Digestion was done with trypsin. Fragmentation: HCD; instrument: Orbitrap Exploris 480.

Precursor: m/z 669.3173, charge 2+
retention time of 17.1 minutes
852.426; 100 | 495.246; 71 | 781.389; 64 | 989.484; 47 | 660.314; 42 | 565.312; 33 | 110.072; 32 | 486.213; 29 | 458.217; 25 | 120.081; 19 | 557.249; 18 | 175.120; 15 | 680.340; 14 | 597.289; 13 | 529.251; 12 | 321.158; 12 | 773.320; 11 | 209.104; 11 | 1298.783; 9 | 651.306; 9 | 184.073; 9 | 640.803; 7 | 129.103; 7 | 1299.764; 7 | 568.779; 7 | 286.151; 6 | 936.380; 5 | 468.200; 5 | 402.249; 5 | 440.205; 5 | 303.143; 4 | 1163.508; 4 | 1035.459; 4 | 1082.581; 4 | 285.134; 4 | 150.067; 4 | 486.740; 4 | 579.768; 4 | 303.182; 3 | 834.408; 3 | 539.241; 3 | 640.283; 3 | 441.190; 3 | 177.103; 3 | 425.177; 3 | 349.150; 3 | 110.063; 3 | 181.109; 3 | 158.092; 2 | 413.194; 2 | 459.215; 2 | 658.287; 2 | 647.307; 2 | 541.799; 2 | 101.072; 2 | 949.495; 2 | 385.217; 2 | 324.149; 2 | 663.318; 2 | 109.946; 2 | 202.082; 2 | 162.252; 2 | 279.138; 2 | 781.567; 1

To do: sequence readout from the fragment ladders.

For the precursor at m/z 669.3173 in charge state 2+, the neutral mass is 1336.620 Da.

Stepping through the y ions from the C-terminus, beginning from water plus a proton (19.018):
y1 175.120: +156.102 = R
y2 303.182: +128.062 = Q
y3 402.249: +99.067 = V
y4 565.312: +163.063 = Y
y5 680.340: +115.028 = D
y6 781.389: +101.049 = T
y7 852.426: +71.037 = A
y8 989.484: +137.058 = H
Subtract the last y ion from the whole peptide (MH+): 348.14 = an open gap

The b ladder begins at 1.007 (a proton) and is read from the N-terminus:
b ion 202.082: +201.075 = a gap, perhaps N + S
b ion 349.150: +147.068 = F
b ion 486.213: +137.063 = H
b ion 557.249: +71.036 = A
b ion 658.287: +101.038 = T
b ion 773.320: +115.033 = D
b ion 936.380: +163.060 = Y
b ion 1035.459: +99.079 = V
b ion 1163.508: +128.049 = Q
Spacing between the final b ion and MH+ minus water: 156.11 = R

From these steps alone: <gap 201.075>FHATDYVQR.

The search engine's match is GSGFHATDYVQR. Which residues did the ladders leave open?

Gap 201.075 -> GSG (201.075)
The peptide's calculated mass is 1336.616 Da.

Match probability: 99%
Ions assigned:
- 101.07: imm(Q)
- 110.07: imm(H)
- 120.08: imm(F)
- 158.09: y1-NH3
- 175.12: y1
- 181.11: int. HA-CO
- 184.07: b3-H2O
- 202.08: b3
- 209.10: int. HA
- 285.13: int. FH
- 286.15: y2-NH3
- 303.18: y2
- 321.16: a4
- 349.15: b4
- 385.22: y3-NH3
- 402.25: y3
- 413.19: int. GFHA
- 425.18: int. HATD
- 458.22: a5
- 468.20: b5-H2O
- 486.21: b5
- 486.74: y8-NH3 2+
- 495.25: y8 2+
- 529.25: a6
- 539.24: b6-H2O
- 557.25: b6
- 565.31: y4
- 568.78: y9 2+
- 597.29: y10 2+
- 640.28: b7-H2O
- 640.80: y11 2+
- 658.29: b7
- 660.31: precursor-H2O 2+
- 663.32: y5-NH3
- 680.34: y5
- 773.32: b8
- 781.39: y6
- 834.41: y7-H2O
- 852.43: y7
- 936.38: b9
- 989.48: y8
- 1035.46: b10
- 1163.51: b11